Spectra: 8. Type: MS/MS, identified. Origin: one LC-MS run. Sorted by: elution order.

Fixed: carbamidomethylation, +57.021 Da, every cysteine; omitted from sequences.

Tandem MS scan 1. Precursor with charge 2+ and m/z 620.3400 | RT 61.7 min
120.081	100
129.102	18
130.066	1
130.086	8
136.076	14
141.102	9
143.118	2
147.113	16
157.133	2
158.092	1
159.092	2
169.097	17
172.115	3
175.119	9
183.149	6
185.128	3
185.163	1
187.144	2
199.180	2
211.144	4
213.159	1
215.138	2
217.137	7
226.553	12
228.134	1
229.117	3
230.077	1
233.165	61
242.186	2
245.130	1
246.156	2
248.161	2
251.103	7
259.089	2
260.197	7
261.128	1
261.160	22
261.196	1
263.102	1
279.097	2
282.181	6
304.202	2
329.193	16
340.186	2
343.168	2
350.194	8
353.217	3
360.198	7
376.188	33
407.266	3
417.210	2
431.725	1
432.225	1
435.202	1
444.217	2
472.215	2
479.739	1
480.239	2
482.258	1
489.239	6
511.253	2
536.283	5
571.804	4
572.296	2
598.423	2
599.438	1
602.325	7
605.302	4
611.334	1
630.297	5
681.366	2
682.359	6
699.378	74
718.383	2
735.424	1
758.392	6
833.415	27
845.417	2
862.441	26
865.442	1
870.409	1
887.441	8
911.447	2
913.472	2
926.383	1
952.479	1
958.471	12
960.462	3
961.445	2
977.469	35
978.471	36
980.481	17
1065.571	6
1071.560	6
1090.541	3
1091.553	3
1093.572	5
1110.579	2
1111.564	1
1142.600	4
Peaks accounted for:
147.11	y1 +K
260.20	y2 +L
407.27	y3 +F
435.20	b3 +YRD
605.30	b5 +VA
718.38	b6 +I
833.42	b7 +D
417.21	b7++
980.48	b8 +F
1093.57	b9 +L
129.10	y1-H2O
130.09	y1-NH3
242.19	y2-H2O
1065.57	a9
611.33	precursor-H2O++
120.08	immonium F
136.08	immonium Y
First choice: YRDVAIDFLK (0.98)
Chemical formula: C58H90N14O16 | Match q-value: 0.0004 | Residues whose order the peaks leave open: Y1-D3, V4-A5
Apparently also in the isolation window: FLDYPIENAR, 2+, precursor 619.31. Ions: y1 175.12, y2 246.16, b2 261.16, y3 360.20, b3 376.19, y4 489.24, y5 602.33, y6 699.38, y7 862.44, y8 977.47

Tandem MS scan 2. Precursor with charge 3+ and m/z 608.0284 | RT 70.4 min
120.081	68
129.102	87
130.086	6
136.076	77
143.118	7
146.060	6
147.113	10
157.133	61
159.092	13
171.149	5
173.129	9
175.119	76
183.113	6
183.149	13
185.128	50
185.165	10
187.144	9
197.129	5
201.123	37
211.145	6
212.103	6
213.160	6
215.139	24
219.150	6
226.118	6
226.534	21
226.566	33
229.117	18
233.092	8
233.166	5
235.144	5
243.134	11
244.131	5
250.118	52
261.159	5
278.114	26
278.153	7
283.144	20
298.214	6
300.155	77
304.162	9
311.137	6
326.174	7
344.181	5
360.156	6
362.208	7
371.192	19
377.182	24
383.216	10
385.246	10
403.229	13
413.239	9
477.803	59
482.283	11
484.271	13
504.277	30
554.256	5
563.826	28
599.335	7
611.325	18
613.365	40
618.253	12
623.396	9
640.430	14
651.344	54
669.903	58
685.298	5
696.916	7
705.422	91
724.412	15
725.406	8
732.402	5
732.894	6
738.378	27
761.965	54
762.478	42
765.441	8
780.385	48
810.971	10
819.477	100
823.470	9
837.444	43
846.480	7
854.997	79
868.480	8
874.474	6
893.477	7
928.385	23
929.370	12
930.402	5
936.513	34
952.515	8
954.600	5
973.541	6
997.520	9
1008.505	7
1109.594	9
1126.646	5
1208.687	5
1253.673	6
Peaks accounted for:
175.12	y1 +R
640.43	y5
954.60	y7 +WK
477.80	y7++
1126.65	y9 +GD
563.83	y9++
613.37	y10++ +V
669.90	y11++ +I
705.42	y12++ +A
761.97	y13++ +L
819.48	y14++ +D
855.00	y15++ +A
185.13	b2 +IA
300.16	b3 +D
413.24	b4 +L
484.27	b5 +A
868.48	b9
623.40	y5-NH3
1208.69	y10-NH3
810.97	y14-NH3++
846.48	y15-NH3++
157.13	a2
385.25	a4
183.15	internal-PI-CO
185.17	internal-IV-CO
201.12	internal-DL-CO
211.15	internal-PI
213.16	internal-IV
229.12	internal-DL
298.21	internal-LAI
371.19	internal-ADLA
159.09	immonium W
First choice: IADLAIVGDWKPIVRR (0.99)
Chemical formula: C84H140N24O21 | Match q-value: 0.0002 | Residues whose order the peaks leave open: G8-D9, W10-K11, P12-R15
Apparently also in the isolation window: YFKDMQDIEFTVER, 3+, precursor 607.62. Ions: y2 304.16, b2 311.14, y3 403.23, y4 504.28, y5 651.34, b5 685.30, y6 780.39, y7 893.48, b7 928.39, y8 1008.51

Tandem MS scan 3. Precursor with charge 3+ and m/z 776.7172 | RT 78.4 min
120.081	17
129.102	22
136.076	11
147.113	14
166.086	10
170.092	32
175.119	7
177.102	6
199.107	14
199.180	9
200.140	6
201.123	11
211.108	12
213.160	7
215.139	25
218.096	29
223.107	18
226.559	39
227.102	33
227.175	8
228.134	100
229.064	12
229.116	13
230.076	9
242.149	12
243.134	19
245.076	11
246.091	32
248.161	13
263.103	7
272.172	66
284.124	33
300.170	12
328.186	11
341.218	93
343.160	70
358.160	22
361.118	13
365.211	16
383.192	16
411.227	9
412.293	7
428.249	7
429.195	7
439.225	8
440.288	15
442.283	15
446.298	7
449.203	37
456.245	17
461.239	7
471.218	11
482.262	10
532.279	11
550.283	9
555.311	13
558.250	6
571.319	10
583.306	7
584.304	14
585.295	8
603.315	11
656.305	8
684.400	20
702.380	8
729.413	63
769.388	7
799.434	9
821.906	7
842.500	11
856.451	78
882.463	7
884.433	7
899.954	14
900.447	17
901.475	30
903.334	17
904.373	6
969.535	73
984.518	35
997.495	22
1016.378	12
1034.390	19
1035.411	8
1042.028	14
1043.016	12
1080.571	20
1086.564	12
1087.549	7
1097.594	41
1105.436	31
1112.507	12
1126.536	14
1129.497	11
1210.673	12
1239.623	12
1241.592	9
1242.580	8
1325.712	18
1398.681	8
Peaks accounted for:
147.11	y1 +K
248.16	y2 +T
446.30	y4 +VV
729.41	y7 +PAD
365.21	y7++
842.50	y8 +L
1086.56	y10 +DE
984.52	y18++
1042.03	y19++ +D
246.09	b2 +NM
361.12	b3 +D
1129.50	b10
1242.58	b11 +L
129.10	y1-H2O
215.14	y4-NH3++
229.06	b2-NH3
218.10	a2
First choice: NMDPSDRAELLDELPADVVTK (0.90)
Chemical formula: C98H162N26O37S | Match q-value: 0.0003 | Residues whose order the peaks leave open: N1-M2, P4-L10, D12-E13, P15-D17
Apparently also in the isolation window: INDLQLGDIEGIPR, 2+, precursor 776.92. Ions: y1 175.12, b2 228.13, y2 272.17, b3 343.16, b4 456.25, y5 571.32, b5 584.30, y6 684.40, y7 799.43, y8 856.45, y9 969.54, y10 1097.59, y11 1210.67, y12 1325.71

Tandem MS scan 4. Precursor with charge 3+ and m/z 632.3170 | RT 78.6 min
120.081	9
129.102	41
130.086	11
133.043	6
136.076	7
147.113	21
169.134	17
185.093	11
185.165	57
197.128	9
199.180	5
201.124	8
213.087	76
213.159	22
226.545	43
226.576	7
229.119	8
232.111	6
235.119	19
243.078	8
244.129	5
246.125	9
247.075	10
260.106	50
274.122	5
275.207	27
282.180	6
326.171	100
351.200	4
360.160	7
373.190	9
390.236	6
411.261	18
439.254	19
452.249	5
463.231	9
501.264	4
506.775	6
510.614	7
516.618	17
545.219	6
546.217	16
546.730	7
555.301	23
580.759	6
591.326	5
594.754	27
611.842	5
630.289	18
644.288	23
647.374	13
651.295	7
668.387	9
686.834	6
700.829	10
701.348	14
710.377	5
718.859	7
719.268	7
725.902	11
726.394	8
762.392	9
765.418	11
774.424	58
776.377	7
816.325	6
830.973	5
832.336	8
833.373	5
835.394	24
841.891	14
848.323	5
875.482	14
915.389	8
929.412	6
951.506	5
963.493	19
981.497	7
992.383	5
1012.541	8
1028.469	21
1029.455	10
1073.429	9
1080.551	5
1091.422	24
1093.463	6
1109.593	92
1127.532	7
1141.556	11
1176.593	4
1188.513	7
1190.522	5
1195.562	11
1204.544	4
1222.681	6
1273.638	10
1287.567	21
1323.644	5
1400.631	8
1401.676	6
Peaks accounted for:
147.11	y1 +K
351.20	y3 +GF
452.25	y4 +T
765.42	y7 +NKA
951.51	y8 +W
1080.55	y9 +E
1195.56	y10 +D
1323.64	y11 +Q
718.86	y12++ +L
776.38	y13++ +D
841.89	y14++ +M
213.16	b2 +VI
686.83	b11++
129.10	y1-H2O
130.09	y1-NH3
833.37	y14-NH3++
185.17	a2
120.08	immonium F
First choice: VIMDLQDEWNKATGFK (0.90)
Chemical formula: C85H131N21O26S | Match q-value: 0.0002 | Residues whose order the peaks leave open: V1-I2, N10-K11, G14-F15

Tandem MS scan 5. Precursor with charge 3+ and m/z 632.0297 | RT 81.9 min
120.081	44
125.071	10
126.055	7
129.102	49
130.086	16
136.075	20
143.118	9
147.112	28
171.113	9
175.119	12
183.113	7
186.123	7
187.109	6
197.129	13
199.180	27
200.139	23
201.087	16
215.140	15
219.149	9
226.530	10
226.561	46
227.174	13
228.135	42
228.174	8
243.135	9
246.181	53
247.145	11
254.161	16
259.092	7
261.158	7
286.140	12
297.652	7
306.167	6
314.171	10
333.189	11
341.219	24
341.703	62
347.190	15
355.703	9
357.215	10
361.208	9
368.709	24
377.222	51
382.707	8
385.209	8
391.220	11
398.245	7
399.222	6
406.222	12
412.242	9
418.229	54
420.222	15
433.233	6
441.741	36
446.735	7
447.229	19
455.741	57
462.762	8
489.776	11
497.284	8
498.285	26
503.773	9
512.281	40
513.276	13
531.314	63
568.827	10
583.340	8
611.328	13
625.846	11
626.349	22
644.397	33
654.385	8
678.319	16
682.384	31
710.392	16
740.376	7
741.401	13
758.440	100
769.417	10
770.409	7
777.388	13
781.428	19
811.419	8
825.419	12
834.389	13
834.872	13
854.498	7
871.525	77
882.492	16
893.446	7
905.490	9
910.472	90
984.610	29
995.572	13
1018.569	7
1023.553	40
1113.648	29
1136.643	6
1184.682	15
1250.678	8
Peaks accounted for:
147.11	y1 +K
246.18	y2 +V
361.21	y3 +D
418.23	y4 +G
531.31	y5 +I
644.40	y6 +I
758.44	y7 +N
871.53	y8 +L
984.61	y9 +I
1113.65	y10 +E
1184.68	y11 +A
254.16	b2 +RP
497.28	b4 +KD
611.33	b5 +N
306.17	b5++
710.39	b6 +V
355.70	b6++
781.43	b7 +A
391.22	b7++
910.47	b8 +E
455.74	b8++
1023.55	b9 +I
512.28	b9++
1136.64	b10 +L
568.83	b10++
1250.68	b11 +N
625.85	b11++
682.38	b12++ +I
129.10	y1-H2O
130.09	y1-NH3
854.50	y8-NH3
297.65	b5-NH3++
347.19	b6-NH3++
382.71	b7-NH3++
893.45	b8-NH3
446.74	b8-H2O++
447.23	b8-NH3++
503.77	b9-NH3++
626.35	precursor-NH3+++
143.12	internal-VA-CO
171.11	internal-VA
199.18	internal-IL-CO
200.14	internal-LN-CO
201.09	internal-AE
215.14	internal-EI-CO
227.17	internal-IL
228.14	internal-LN
243.14	internal-EI
286.14	internal-IGD
314.17	internal-AEI
341.22	internal-ILN
385.21	internal-IGDV
399.22	internal-IIGD
First choice: RPKDNVAEILNIIGDVK (0.99)
Chemical formula: C83H144N24O26 | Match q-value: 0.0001 | Residues whose order the peaks leave open: R1-P2, K3-D4

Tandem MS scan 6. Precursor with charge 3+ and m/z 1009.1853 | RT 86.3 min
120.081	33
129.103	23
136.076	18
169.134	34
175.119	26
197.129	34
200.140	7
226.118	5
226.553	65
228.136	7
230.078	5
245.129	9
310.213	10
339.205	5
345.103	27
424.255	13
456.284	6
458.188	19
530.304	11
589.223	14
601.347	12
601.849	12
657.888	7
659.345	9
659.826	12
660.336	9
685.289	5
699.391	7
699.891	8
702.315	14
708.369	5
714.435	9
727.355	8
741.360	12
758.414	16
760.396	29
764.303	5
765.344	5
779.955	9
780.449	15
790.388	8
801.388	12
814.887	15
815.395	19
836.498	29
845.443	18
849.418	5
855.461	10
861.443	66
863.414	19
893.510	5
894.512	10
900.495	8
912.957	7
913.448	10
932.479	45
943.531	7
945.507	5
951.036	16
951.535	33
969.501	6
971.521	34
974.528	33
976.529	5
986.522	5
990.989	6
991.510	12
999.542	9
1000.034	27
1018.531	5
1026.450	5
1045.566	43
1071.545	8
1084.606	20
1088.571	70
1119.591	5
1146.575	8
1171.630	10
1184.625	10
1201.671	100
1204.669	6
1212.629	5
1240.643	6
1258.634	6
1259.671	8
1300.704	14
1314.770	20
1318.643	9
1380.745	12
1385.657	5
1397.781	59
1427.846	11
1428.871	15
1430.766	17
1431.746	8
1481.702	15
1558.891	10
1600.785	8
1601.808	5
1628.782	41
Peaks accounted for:
175.12	y1 +R
530.30	y4 +QNL
659.35	y5 +E
760.40	y6 +T
861.44	y7 +T
974.53	y8 +L
1088.57	y9 +N
1201.67	y10 +L
1300.70	y11 +V
1397.78	y12 +P
699.39	y12++
456.28	b4
855.46	b7 +VYH
1018.53	b8 +Y
1146.58	b9 +Q
1318.64	b11 +GD
659.83	b11++
1481.70	b12 +Y
741.36	b12++
1628.78	b13 +F
814.89	b13++
863.41	b14++ +P
912.96	b15++ +V
969.50	b16++ +L
1071.55	y9-NH3
1184.63	y10-NH3
1380.75	y12-NH3
845.44	y14-H2O++
226.12	b2-H2O
339.21	b3-H2O
1600.79	a13
169.13	internal-PV-CO
197.13	internal-PV
200.14	internal-LN-CO
228.14	internal-LN
245.13	internal-FP
310.21	internal-PVL
424.26	internal-PVLN
120.08	immonium F
136.08	immonium Y
699.89	y12++ M+1
815.40	b13++ M+1
First choice: DKLVVYHYQGDYFPVLNLTTEQNLR (0.98)
Chemical formula: C139H209N35O41 | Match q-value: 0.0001 | Residues whose order the peaks leave open: D1-V4, V5-H7, G10-D11, Q22-L24

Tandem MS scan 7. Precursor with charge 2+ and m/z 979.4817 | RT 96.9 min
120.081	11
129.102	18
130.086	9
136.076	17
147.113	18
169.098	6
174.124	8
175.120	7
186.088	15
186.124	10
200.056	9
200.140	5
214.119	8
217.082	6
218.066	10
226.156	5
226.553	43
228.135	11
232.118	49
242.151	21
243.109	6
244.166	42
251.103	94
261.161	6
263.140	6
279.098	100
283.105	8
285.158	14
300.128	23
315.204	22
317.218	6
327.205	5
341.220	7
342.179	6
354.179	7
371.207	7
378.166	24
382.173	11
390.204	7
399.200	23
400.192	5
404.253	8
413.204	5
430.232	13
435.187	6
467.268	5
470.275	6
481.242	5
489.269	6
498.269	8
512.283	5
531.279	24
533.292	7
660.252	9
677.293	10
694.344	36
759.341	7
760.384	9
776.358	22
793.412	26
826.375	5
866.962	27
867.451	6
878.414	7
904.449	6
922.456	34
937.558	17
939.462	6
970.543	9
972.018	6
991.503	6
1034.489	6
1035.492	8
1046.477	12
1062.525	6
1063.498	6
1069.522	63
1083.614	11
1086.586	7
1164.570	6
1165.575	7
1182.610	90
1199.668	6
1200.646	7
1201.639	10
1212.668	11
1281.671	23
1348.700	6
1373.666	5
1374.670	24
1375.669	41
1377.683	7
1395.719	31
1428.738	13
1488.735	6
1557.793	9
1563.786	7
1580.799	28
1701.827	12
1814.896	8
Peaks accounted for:
147.11	y1 +K
244.17	y2 +P
315.20	y3 +A
430.23	y4 +D
531.28	y5 +T
694.34	y6 +Y
793.41	y7 +V
922.46	y8 +E
1069.52	y9 +F
1182.61	y10 +L
1281.67	y11 +V
1395.72	y12 +N
1580.80	y14 +GQ
279.10	b2 +DY
378.17	b3 +V
435.19	b4 +G
677.29	b6 +QN
776.36	b7 +V
129.10	y1-H2O
130.09	y1-NH3
226.16	y2-H2O
413.20	y4-NH3
904.45	y8-H2O
1563.79	y14-NH3
251.10	a2
169.10	internal-AP
186.09	internal-GQ
186.12	internal-NV-CO
214.12	internal-NV
217.08	internal-TD
243.11	internal-QN
261.16	internal-LF
263.14	internal-YV
285.16	internal-VGQ
327.21	internal-NVL
342.18	internal-QNV
390.20	internal-LFE
399.20	internal-VGQN
489.27	internal-VLFE
120.08	immonium F
136.08	immonium Y
First choice: DYVGQNVLFEVYTDAPK (0.99)
Chemical formula: C90H132N20O29 | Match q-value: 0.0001 | Residues whose order the peaks leave open: D1-Y2

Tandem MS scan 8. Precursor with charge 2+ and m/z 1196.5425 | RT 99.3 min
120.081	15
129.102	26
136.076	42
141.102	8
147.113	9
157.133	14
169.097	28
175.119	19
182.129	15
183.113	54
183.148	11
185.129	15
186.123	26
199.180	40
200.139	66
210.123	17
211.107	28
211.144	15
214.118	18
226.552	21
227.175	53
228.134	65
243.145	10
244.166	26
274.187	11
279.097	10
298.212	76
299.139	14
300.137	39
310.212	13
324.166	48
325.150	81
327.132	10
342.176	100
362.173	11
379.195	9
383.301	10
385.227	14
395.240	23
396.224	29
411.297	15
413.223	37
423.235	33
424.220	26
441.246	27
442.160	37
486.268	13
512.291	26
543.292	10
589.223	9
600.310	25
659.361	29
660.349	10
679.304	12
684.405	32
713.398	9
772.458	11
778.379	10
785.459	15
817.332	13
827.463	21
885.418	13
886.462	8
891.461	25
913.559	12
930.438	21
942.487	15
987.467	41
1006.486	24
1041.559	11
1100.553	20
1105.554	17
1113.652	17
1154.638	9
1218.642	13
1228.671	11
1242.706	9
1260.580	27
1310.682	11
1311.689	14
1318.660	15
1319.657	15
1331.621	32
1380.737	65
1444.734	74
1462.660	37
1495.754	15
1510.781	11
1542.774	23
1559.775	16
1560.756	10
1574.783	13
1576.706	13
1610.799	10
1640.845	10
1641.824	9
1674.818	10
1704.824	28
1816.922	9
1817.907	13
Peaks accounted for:
147.11	y1 +K
244.17	y2 +P
486.27	y5 +GGQ
543.29	y6 +G
600.31	y7 +G
713.40	y8 +I
987.47	y11 +GGC
1100.55	y12 +L
1260.58	y13 +C
1331.62	y14 +A
327.13	b2 +YY
442.16	b3 +D
589.22	b4 +F
817.33	b6 +VE
930.44	b7 +I
129.10	y1-H2O
299.14	a2
120.08	immonium F
136.08	immonium Y
First choice: YYDFVEIMACLGGCIGGGGQPK (0.99)
Chemical formula: C105H158N26O32S3 | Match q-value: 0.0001 | Residues whose order the peaks leave open: V5-E6, G12-C14, G18-Q20

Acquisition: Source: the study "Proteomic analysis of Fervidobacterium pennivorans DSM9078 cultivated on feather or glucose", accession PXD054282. Origin (species): Fervidobacterium pennivorans DSM 9078. Experimental condition: strain: DSM 9078; genome: CP003260. Digest: trypsin. Spectra from Orbitrap Exploris 480.